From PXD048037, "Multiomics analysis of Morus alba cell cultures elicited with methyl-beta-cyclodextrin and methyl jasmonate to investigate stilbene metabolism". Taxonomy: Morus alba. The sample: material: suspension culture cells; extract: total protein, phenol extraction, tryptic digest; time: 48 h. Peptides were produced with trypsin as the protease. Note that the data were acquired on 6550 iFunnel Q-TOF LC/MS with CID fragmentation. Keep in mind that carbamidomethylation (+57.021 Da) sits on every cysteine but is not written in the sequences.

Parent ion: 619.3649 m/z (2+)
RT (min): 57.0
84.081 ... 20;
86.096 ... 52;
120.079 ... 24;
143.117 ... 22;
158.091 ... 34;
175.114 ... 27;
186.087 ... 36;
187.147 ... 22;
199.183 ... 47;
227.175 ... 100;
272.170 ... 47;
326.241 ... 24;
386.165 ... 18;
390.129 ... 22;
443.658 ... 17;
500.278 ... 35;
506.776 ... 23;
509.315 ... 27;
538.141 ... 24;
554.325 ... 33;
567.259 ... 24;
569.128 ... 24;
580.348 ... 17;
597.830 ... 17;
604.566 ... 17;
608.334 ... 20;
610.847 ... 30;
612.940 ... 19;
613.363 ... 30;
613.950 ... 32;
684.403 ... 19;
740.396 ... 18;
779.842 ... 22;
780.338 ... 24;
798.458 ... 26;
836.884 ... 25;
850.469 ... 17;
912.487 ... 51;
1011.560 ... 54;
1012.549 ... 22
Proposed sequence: LLVNNAIEVPR - confident, 99%
Modifications: none; Molecular formula: C55H96N16O16; Mass error: -3.0 ppm; Bonds covered: 7 of 10; Order not fixed by the main ion series: E8-V9, P10-R11
Peak assignments: 272.170 y(2); 500.278 y(4); 613.363 y(5); 684.403 y(6); 798.458 y(7); 912.487 y(8); 1011.560 y(9); 227.175 b(2); 326.241 b(3); 554.325 b(5); 158.091 y(1)-NH3; 608.334 b(6)-NH3; 850.469 b(8)-NH3; 199.183 a(2); 610.847 precursor-NH3^2+; 186.087 int(NA); 86.096 immonium L/I